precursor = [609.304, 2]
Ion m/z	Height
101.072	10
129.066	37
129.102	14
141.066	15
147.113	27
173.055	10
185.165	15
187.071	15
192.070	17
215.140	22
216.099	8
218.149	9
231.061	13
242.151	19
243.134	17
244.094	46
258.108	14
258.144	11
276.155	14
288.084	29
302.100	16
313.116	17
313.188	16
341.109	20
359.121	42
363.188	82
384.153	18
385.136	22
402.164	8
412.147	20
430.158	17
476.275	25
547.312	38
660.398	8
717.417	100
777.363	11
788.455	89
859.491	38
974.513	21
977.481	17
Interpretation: AGDDAAGLAISEK
Confidence: confident
Modified residues: none; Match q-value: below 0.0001; Protein match: Flagellin (hag, P02968); Stretches of unproven order: A1-G2
Identified fragments: 101.072 a2, 129.066 b2, 129.102 y1-H2O, 147.113 y1, 173.055 int(GD), 187.071 int(DA), 216.099 a3, 231.061 int(DD), 242.151 int(AGL), 244.094 b3, 258.108 int(DAA), 258.144 y2-H2O, 276.155 y2, 288.084 int(GDD), 302.100 int(DDA), 313.188 int(AAGL), 341.109 b4-H2O, 359.121 b4, 363.188 y3, 402.164 a5, 412.147 b5-H2O, 430.158 b5, 476.275 y4, 547.312 y5, 660.398 y6, 717.417 y7, 788.455 y8, 859.491 y9, 974.513 y10

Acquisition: Sample from Bacillus subtilis subsp. subtilis str. 168. Conditions of this sample: strain: 168. The sample was digested using trypsin. Instrument used: Q Exactive.